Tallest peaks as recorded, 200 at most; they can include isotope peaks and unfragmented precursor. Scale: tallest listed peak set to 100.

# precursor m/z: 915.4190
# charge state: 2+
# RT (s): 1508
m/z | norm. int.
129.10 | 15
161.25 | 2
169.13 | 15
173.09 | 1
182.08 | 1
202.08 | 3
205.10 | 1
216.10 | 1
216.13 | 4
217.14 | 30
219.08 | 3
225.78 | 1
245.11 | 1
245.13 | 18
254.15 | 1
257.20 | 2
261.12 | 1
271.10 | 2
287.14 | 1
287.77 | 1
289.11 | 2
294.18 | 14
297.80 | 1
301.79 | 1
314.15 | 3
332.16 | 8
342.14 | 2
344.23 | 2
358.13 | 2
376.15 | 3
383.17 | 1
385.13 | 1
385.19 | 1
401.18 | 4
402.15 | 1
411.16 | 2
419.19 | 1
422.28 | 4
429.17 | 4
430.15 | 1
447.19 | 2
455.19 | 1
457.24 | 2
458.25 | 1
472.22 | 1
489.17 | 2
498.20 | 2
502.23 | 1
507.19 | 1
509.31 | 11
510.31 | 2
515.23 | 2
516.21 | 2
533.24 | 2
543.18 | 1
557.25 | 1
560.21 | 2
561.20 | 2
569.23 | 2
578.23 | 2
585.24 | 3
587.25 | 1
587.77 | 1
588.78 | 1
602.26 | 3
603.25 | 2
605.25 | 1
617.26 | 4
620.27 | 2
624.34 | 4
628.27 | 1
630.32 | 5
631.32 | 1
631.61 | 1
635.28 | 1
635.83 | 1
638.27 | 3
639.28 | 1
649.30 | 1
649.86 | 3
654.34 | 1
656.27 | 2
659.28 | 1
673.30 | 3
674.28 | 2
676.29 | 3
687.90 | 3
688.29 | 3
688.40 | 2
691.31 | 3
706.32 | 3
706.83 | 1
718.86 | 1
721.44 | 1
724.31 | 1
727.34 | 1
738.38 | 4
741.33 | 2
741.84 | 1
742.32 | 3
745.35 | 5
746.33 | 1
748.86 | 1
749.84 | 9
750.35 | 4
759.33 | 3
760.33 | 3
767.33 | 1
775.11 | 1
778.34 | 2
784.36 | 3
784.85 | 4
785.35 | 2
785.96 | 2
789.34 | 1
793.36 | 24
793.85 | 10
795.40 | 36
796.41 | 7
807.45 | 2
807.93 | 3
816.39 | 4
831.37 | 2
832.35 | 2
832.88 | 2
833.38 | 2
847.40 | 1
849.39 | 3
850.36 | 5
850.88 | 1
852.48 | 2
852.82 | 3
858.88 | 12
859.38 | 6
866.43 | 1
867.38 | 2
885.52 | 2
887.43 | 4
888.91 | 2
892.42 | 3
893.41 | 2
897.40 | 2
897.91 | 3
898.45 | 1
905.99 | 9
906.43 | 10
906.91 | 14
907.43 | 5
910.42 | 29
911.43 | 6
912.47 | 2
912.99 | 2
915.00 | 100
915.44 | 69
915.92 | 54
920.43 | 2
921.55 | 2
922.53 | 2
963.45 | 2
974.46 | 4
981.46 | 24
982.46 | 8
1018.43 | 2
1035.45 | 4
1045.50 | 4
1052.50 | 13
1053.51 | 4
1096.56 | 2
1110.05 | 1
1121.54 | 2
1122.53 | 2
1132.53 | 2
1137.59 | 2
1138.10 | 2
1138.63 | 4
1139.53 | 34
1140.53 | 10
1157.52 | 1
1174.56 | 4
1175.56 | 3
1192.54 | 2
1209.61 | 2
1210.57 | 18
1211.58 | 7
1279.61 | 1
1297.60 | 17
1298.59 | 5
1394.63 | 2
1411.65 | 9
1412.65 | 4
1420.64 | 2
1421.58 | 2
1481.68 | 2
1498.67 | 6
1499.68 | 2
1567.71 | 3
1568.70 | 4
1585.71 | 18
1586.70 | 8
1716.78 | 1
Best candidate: IMSSNSASAAN[+0.9840]GNDSKKF
Match confidence: 99%
Elemental formula: C74H120N22O30S; Precursor mass error: -1.5 ppm; Matched intensity: 49%; Bond coverage: 17 of 17; Protein's organism: Homo sapiens; Precursor neutral mass: 1828.823 Da; Residues whose order the peaks leave open: none
Labelled peaks: 202.08 internal SN, 216.13 internal SK, 217.14 a2, 219.08 internal MS, 245.13 b2, 257.20 internal KK, 271.10 internal SSN-H2O, 289.11 internal SSN, 294.18 y2, 314.15 b3-H2O, 332.16 b3, 344.23 internal SKK, 358.13 internal AN[+0.9840]GN, 376.15 internal SSNS, 401.18 b4-H2O, 422.28 y3, 509.31 y4, 510.31 y4 13C, 515.23 b5-H2O, 516.21 b5-NH3, 533.24 b5, 602.26 b6-H2O, 603.25 b6-NH3, 620.27 b6, 624.34 y5, 649.30 y13++, 673.30 b7-H2O, 674.28 b7-NH3, 691.31 b7, 706.32 y14++, 738.38 y6, 741.33 y15-NH3++, 749.84 y15++, 750.35 a8, 760.33 b8-H2O, 778.34 b8, 793.36 y16++, 795.40 y7, 796.41 y7 13C, 831.37 b9-H2O, 832.35 b9-NH3, 832.88 b17++, 833.38 b17++ 13C, 850.36 y17-NH3++, 858.88 y17++, 859.38 y17++ 13C, 892.42 y8-H2O, 906.91 prec-NH3++, 910.42 y8, 911.43 y8 13C, 963.45 y9-H2O, 981.46 y9, 982.46 y9 13C, 1035.45 b11, 1052.50 y10, 1053.51 y10 13C, 1139.53 y11, 1140.53 y11 13C, 1210.57 y12, 1211.58 y12 13C, 1297.60 y13, 1411.65 y14, 1412.65 y14 13C, 1498.67 y15, 1499.68 y15 13C, 1567.71 y16-H2O, 1585.71 y16, 1586.70 y16 13C

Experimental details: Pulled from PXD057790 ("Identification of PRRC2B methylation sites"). This sample is of Homo sapiens origin. Sample details: strain: HEK 293T; extract: chymotrypsin digest. Protease for the digest: chymotrypsin. Precursors were fragmented using HCD; instrument: Q Exactive.